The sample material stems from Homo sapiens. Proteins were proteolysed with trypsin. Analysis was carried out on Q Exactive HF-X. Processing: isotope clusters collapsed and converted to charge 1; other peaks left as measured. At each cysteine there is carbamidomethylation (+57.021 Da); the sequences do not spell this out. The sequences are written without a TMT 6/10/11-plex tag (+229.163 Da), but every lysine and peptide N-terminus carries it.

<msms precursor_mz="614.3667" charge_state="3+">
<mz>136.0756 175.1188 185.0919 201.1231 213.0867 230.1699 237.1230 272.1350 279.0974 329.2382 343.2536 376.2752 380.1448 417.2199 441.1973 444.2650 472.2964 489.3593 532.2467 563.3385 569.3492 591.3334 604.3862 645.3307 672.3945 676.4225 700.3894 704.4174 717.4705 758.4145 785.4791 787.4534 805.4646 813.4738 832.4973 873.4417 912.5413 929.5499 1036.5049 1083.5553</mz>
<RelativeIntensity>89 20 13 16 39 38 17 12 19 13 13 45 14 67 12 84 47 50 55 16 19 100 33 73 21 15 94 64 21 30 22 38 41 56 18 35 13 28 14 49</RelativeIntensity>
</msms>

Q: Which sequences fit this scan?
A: LEPMIVPDLDLK (prob. 99%)

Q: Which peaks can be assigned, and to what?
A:
230.1699 → tag ion
343.2536 → b1+
376.2752 → y1+
441.1973 → internal PDLD
472.2964 → b2+
489.3593 → y2+
569.3492 → b3+
604.3862 → y3+
672.3945 → a4+
700.3894 → b4+
717.4705 → y4+
785.4791 → a5+
813.4738 → b5+
832.4973 → y5+
912.5413 → b6+
929.5499 → y6+

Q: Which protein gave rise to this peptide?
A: SEC23-interacting protein (SEC23IP, Q9Y6Y8), residues 831 to 842.

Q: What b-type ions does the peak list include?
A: b1, b2, b3, b4, b5 and b6.

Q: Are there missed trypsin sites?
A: None.